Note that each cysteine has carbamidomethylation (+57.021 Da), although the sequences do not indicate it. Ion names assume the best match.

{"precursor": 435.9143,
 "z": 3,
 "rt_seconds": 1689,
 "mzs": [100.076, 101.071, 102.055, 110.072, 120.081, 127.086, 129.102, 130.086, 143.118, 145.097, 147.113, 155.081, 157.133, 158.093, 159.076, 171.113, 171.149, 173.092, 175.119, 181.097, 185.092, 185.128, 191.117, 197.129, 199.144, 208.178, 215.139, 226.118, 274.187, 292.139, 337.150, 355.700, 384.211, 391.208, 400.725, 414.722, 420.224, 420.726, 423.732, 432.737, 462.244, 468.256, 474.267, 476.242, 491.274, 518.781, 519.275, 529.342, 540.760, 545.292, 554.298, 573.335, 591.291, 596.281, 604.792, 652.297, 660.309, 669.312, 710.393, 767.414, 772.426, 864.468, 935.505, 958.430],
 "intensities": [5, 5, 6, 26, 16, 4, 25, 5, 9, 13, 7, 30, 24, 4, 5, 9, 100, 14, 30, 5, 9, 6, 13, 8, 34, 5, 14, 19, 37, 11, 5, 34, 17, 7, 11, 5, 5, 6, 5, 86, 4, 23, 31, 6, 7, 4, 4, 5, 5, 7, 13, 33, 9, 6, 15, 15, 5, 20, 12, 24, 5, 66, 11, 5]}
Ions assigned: y1 +R 175.12; y2 +V 274.19; y4 +AE 474.27; y5 +V 573.34; y6 +H 710.39; y6²⁺ 355.70; y7 +G 767.41; y7²⁺ 384.21; y8 +P 864.47; y8²⁺ 432.74; y9 +A 935.51; y9²⁺ 468.26; y10²⁺ +T 518.78; y11²⁺ +A 554.30; b2 +VV 199.14; y1-NH3 158.09; y8-H2O²⁺ 423.73; y11-H2O²⁺ 545.29; a2 171.15; internal PG-CO 127.09; internal VA-CO 143.12; internal AT-CO 145.10; internal PG 155.08; internal VA 171.11; internal AT 173.09; internal APG 226.12; internal PGH 292.14; internal PGHV 391.21; internal PGHVA 462.24; internal PGHVAE 591.29; immonium E 102.06; immonium H 110.07
Ranking:
1) VVATAPGHVAEVR (near certain, 99%)
Precursor mass error: +0.8 ppm; Share of listed intensity explained: 72%; Backbone bonds with an ion: 10 of 12; Source protein: MarR family transcriptional regulator (RAM_07395, A0A9R0U6U3); Species: Amycolatopsis mediterranei; Neutral mass: 1304.721 Da; Residues whose order the peaks leave open: A10-E11

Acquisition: The sample material stems from Amycolatopsis mediterranei S699. The sample: material: cells. The sample was digested using trypsin. Note that the instrument was Q Exactive.